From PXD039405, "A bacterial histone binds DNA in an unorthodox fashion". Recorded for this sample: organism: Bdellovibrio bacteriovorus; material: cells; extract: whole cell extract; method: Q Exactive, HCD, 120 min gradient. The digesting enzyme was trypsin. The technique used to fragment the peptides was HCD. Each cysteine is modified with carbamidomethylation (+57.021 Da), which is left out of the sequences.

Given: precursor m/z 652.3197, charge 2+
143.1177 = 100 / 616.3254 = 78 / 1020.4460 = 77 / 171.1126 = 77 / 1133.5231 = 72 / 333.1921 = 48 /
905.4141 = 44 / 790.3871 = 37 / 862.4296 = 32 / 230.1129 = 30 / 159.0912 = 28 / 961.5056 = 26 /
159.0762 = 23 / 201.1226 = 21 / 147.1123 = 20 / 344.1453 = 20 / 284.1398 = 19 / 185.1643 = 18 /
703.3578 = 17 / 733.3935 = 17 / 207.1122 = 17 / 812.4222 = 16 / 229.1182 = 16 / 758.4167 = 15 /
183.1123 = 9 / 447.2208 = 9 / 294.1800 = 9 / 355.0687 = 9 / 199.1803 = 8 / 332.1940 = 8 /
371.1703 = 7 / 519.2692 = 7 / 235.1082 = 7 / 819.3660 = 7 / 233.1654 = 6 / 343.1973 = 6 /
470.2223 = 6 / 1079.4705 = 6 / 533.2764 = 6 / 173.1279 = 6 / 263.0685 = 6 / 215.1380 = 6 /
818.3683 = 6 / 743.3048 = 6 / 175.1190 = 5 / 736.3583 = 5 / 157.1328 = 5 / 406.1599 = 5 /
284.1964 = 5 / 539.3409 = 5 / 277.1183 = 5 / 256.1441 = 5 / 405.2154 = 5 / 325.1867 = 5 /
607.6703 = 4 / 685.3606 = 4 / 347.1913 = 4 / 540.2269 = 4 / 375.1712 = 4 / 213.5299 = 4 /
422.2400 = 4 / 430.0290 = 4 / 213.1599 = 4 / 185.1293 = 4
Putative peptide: AVLDDSSPWWK
Confidence: secure
Calculated monoisotopic mass: 1302.6245 Da; Mass error: +0.3 ppm; Explained intensity: 66%; Protein: Penicillin G acylase (Bd2313, Q6MKS0); Residues: 589-599; Observed mass: 1302.625 Da
Peak labels: a2 at 143.1177; y1 at 147.1123; immonium W at 159.0912; b2 at 171.1126; VL-28 internal at 185.1643; LD-28 internal at 201.1226; VL internal at 213.1599; LD internal at 229.1182; PW-28 internal at 256.1441; PW internal at 284.1398; b3 at 284.1964; y2 at 333.1921; LDD internal at 344.1453; SPW internal at 371.1703; y3 at 519.2692; y4 at 616.3254; y5 at 703.3578; y6 at 790.3871; y7 at 905.4141; y8 at 1020.4460; y9 at 1133.5231